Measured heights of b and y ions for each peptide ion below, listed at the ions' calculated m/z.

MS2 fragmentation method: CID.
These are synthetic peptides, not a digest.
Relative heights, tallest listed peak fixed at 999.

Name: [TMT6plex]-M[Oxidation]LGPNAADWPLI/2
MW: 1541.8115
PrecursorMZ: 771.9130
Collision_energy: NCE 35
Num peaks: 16
342.2387 400 y3
377.2056 20 b1
490.2897 30 b2
528.3181 130 y4
547.3112 20 b3
643.3450 40 y5
644.3639 10 b4
714.3821 70 y6
785.4192 20 y7
829.4440 80 b6
900.4811 120 b7
996.5149 10 y9
1015.5080 230 b8
1053.5364 20 y10
1166.6205 20 y11
1201.5873 999 b9

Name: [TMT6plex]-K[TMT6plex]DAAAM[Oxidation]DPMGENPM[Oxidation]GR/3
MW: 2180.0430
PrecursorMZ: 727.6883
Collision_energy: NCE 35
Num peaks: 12
351.7312 208 b2^2
387.2497 42 b3^2
422.7683 83 b4^2
458.2868 83 b5^2
531.8045 83 b6^2
589.3180 999 b7^2
590.2715 166 y5
703.3646 42 b9^2
776.3356 42 y7
796.3967 125 b11^2
853.4181 83 b12^2
1004.4288 458 y9

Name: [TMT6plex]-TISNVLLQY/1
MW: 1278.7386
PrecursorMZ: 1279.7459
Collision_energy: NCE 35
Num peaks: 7
444.3019 60 b2
531.3340 60 b3
645.3769 290 b4
744.4453 609 b5
857.5294 919 b6
970.6135 979 b7
1098.6720 999 b8

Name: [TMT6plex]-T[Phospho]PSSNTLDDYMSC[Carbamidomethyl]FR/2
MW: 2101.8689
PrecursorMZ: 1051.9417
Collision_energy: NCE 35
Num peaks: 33
322.1874 10 y2
411.1842 350 b1
482.2180 20 y3
489.6940 20 y7^2
508.2370 20 b2
547.2075 40 y8^2
569.2501 70 y4
595.2690 20 b3
603.7495 20 y9^2
654.2734 20 y10^2
682.3010 20 b4
700.2905 70 y5
711.2949 20 y11^2
754.8109 20 y12^2
796.3440 40 b5
798.3268 30 y13^2
846.8533 90 y14^2
863.3539 849 y6
897.3917 30 b6
978.3808 559 y7
1010.4757 270 b7
1093.4077 110 y8
1125.5027 180 b8
1206.4918 70 y9
1240.5295 210 b9
1307.5394 100 y10
1403.5929 40 b10
1421.5824 90 y11
1508.6145 120 y12
1534.6334 40 b11
1595.6465 30 y13
1692.6992 999 y14
1928.7645 40 b14

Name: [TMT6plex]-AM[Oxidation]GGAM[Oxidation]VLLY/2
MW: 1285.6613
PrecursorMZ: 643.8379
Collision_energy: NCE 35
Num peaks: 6
295.1652 444 y2
408.2493 111 y3
562.2856 333 b4
780.3582 111 b6
879.4266 444 b7
992.5106 999 b8

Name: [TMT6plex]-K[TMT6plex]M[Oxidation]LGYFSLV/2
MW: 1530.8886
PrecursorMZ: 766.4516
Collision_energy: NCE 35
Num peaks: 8
534.3198 40 b5^2
587.4281 20 b1
607.8540 130 b6^2
651.3701 290 b7^2
685.3555 40 y6
707.9120 290 b8^2
734.4635 999 b2
1067.6323 10 b5

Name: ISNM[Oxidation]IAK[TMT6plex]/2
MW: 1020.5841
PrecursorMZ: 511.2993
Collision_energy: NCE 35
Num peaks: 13
201.1234 10 b2
315.1663 40 b3
354.2198 40 y4^2
376.2757 390 y1
411.2413 330 y5^2
447.3128 999 y2
454.7573 170 y6^2
462.2017 220 b4
560.3969 330 y3
575.2858 270 b5
646.3229 90 b6
707.4323 80 y4
821.4752 20 y5

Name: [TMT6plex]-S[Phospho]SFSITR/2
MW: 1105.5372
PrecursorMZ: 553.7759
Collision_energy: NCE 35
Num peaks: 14
175.1190 420 y1
276.1666 350 y2
312.1792 10 y5^2
355.6952 20 y6^2
389.2507 420 y3
397.1686 470 b1
476.2827 999 y4
484.2006 80 b2
623.3511 260 y5
631.2690 400 b3
710.3832 969 y6
718.3010 130 b4
831.3851 30 b5
932.4328 240 b6

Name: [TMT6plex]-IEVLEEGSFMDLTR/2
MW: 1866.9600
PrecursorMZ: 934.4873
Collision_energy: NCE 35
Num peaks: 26
343.2543 260 b1
389.2507 609 y3
472.2969 999 b2
504.2776 80 y4
571.3653 719 b3
635.3181 70 y5
649.3083 10 y11^2
684.4493 659 b4
763.3638 10 y13^2
782.3865 130 y6
813.4919 889 b5
869.4186 180 y7
926.4400 500 y8
942.5345 380 b6
999.5560 210 b7
1055.4827 619 y9
1086.5880 230 b8
1184.5253 559 y10
1233.6565 110 b9
1297.6093 679 y11
1364.6969 120 b10
1396.6777 490 y12
1479.7239 699 b11
1525.7203 500 y13
1592.8080 70 b12
1693.8556 100 b13

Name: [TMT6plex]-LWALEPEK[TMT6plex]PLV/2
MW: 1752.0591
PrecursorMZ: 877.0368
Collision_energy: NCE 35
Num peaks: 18
328.2231 20 y3
343.2543 180 b1
456.2918 300 y6^2
612.8737 10 y9^2
685.4810 200 y4
705.9133 10 y10^2
713.4548 999 b4
761.9553 60 b9^2
814.5236 100 y5
818.4974 450 b10^2
842.4974 669 b5
911.5764 669 y6
939.5501 10 b6
1040.6189 180 y7
1068.5928 130 b7
1410.8195 150 y10
1425.8506 30 b8
1522.9033 20 b9

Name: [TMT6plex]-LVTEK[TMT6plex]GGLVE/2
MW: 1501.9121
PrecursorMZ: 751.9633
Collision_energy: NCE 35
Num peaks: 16
247.1288 71 y2
343.2543 129 b1
360.2129 35 y3
442.3227 94 b2
515.3391 129 b5^2
543.3704 82 b3
572.3605 247 b7^2
580.8398 12 y9^2
628.9026 952 b8^2
672.4130 94 b4
678.4368 999 b9^2
831.5137 94 y6
960.5563 24 y7
1061.6040 153 y8
1160.6724 129 y9
1256.7979 12 b8

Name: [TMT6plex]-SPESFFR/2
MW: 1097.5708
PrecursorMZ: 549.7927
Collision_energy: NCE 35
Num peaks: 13
175.1190 240 y1
317.2022 569 b1
322.1874 50 y2
343.1689 20 y5^2
391.6952 30 y6^2
469.2558 50 y3
543.2976 789 b3
556.2878 879 y4
630.3297 340 b4
685.3304 30 y5
777.3980 839 b5
782.3832 999 y6
924.4664 539 b6